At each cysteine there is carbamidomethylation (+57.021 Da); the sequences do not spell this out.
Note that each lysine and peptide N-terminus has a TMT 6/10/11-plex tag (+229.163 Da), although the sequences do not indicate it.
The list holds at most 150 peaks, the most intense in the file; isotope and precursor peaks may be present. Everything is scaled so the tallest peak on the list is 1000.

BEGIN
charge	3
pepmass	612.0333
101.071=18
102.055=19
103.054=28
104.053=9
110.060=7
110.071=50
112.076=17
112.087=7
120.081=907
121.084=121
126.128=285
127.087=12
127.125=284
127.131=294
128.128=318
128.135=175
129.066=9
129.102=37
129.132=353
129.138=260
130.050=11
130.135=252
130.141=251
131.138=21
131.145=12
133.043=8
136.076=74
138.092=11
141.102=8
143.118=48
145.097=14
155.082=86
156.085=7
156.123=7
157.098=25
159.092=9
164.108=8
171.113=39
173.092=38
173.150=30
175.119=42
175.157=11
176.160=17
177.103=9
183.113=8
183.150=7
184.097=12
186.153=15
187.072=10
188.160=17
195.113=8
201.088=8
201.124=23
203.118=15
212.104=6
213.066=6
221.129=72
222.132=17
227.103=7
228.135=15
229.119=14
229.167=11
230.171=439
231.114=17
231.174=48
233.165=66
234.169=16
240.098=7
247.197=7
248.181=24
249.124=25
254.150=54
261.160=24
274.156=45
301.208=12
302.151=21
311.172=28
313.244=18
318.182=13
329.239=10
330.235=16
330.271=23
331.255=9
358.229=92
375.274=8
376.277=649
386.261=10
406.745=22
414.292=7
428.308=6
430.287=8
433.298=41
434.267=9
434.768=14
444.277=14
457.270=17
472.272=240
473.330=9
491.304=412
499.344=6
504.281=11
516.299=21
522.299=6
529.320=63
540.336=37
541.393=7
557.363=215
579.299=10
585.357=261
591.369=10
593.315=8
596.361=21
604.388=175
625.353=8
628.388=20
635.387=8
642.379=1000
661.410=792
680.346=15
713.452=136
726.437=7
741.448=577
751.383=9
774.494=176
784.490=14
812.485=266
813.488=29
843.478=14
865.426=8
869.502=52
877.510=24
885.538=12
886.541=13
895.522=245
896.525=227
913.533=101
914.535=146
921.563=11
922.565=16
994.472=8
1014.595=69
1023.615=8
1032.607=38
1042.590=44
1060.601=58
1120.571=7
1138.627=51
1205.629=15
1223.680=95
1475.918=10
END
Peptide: QNIGVATFIGLDK, 99%
Mass error: +0.8 ppm; Share of listed intensity explained: 86%; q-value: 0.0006; Source protein: Structural maintenance of chromosomes protein 4 (SMC4, Q9NTJ3); Residues: 661-673; Organism: Homo sapiens
Annotation: immonium Q (101.071), immonium F (120.081), immonium F isotope (121.084), tag reporter (126.128), tag reporter (127.125), tag reporter (127.131), tag reporter (128.128), tag reporter (128.135), int GV-CO (129.102), tag reporter (129.132), tag reporter (129.138), tag reporter (130.135), tag reporter (130.141), tag reporter (131.138), tag reporter (131.145), int IG-CO (143.118), int AT-CO (145.097), int AT-H2O (155.082), int AT-H2O isotope (156.085), int GV (157.098), int IG (171.113), int AT (173.092), int LD-CO (201.124), int TF-CO (221.129), int TF-CO isotope (222.132), int NI (228.135), int LD (229.119), cleaved tag (230.171), int TF-H2O (231.114), cleaved tag isotope (231.174), int FI-CO (233.165), int FI-CO isotope (234.169), int TF (249.124), int FI (261.160), int FIG (318.182), a1+ (330.235), b1+ (358.229), y1+ (376.277), a2+ (444.277), b2+ (472.272), y2+ (491.304), a3+ (557.363), b3+ (585.357), y3+ (604.388), b4-NH3+ (625.353), b4+ (642.379), y4+ (661.410), a5+ (713.452), b5+ (741.448), y5+ (774.494), a6+ (784.490), b6+ (812.485), b6+ isotope (813.488), a7+ (885.538), b7-H2O+ (895.522), b7-H2O+ isotope (896.525), b7+ (913.533), y6+ (921.563), a8+ (1032.607), b8-H2O+ (1042.590), b8+ (1060.601)

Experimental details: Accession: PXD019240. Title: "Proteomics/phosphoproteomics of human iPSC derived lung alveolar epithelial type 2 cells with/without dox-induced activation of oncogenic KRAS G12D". The sample is from Homo sapiens. Proteins were proteolysed with trypsin. Instrument = Q Exactive HF-X. Processing: isotope clusters collapsed and converted to charge 1; other peaks left as measured.